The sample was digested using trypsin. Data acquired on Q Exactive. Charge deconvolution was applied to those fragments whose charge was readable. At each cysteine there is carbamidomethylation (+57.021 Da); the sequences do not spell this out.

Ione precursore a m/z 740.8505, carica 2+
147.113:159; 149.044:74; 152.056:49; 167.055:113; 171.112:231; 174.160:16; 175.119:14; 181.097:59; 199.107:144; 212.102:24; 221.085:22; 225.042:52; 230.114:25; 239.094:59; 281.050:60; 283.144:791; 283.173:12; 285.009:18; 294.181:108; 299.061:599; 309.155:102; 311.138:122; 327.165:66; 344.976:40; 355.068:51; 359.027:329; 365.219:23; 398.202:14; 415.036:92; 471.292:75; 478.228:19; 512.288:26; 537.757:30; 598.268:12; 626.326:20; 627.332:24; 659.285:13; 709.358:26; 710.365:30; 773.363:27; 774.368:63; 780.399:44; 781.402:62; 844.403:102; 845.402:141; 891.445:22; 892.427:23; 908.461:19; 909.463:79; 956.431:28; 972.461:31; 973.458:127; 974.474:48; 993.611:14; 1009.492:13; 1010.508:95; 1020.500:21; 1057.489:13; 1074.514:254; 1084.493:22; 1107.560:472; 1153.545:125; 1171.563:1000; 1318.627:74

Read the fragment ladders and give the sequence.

A neutral mass of 1479.686 Da follows from the precursor at m/z 740.8505 with charge 2+.

y series, C-terminal residue first, counted from water plus a proton (19.018):
y1 147.113: +128.095 = K
y2 294.181: +147.068 = F
y3 365.219: +71.038 = A
y4 512.288: +147.069 = F
y5 626.326: +114.038 = N
y6 773.363: +147.037 = M(+15.99)
y7 844.403: +71.040 = A
y8 972.461: +128.058 = Q
Last y ion to MH+: 508.23 = a gap, left open

So far the sequence reads (508.23 Da)QAM(ox)NFAFK, with masses in place of the unread parts.

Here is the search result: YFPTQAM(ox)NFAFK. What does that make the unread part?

Gap 508.23 -> YFPT (508.232)
The whole peptide comes to 1479.686 Da, against 1479.686 measured.

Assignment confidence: near certain, 99%
Peak labels: y1 147.113; y2 294.181; y3 365.219; y4 512.288; y5 626.326; y6 773.363; y7 844.403; y8 972.461; b2 311.138; y7-64 780.399; y8-64 908.461; y10-17 1153.545; a2 283.144; int. PTQ-18 309.155; int. PTQ 327.165; int. PTQA 398.202; int. PTQAM(ox)N 659.285